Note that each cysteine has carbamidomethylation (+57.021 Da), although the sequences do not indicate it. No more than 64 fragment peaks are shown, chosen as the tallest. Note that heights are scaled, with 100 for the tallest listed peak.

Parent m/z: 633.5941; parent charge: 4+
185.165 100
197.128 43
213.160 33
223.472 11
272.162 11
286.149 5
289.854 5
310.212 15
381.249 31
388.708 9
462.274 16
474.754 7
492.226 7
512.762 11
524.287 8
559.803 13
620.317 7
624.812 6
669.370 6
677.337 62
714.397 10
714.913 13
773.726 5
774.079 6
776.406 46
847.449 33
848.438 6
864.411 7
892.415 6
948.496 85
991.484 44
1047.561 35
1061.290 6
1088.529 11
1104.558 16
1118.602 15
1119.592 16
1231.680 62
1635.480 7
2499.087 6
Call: LVDEGEKYGIPVLAVTAVGKEMGR (prob. 99%)
Modified residues: none
Molecular formula: C112H187N29O35S
Theoretical neutral mass: 2530.3465 Da
Matched intensity: 85%
Bonds covered: 12 of 23
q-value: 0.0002
Protein match: Putative aldolase LsrF (lsrF, A0A060HEH8)
Species: Nitrososphaera viennensis
Residues the ladder does not order: L1-V2, D3-G9, P11-V12, E21-R24
Fragment assignments:
185.165 100 a2
197.128 43 internal PV
213.160 33 b2
223.472 11 ?
272.162 11 internal AVT
286.149 5 ?
289.854 5 ?
310.212 15 internal IPV
381.249 31 internal PVLA
388.708 9 y7++
462.274 16 internal KYGI
474.754 7 y9++
492.226 7 y4
512.762 11 ?
524.287 8 y10++
559.803 13 y11++
620.317 7 y5
624.812 6 ?
669.370 6 ?
677.337 62 y6
714.397 10 y14++
714.913 13 ?
773.726 5 y22+++
774.079 6 ?
776.406 46 y7
847.449 33 y8
848.438 6 ?
864.411 7 ?
892.415 6 ?
948.496 85 y9
991.484 44 b9
1047.561 35 y10
1061.290 6 ?
1088.529 11 ?
1104.558 16 b10
1118.602 15 y11
1119.592 16 ?
1231.680 62 y12
1635.480 7 ?
2499.087 6 ?

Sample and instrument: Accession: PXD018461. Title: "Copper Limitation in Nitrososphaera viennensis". The sample is from Nitrososphaera viennensis EN76. Sample conditions: strain: EN76; material: cells; treatment: copper limitation (TETA chelator); time: 13 days; extract: TRIzol protein extract. Digestion: trypsin. The experiment used Q Exactive Plus as its mass spectrometer. Multiply charged fragments may be listed at their singly charged m/z, since the data were charge-deconvoluted.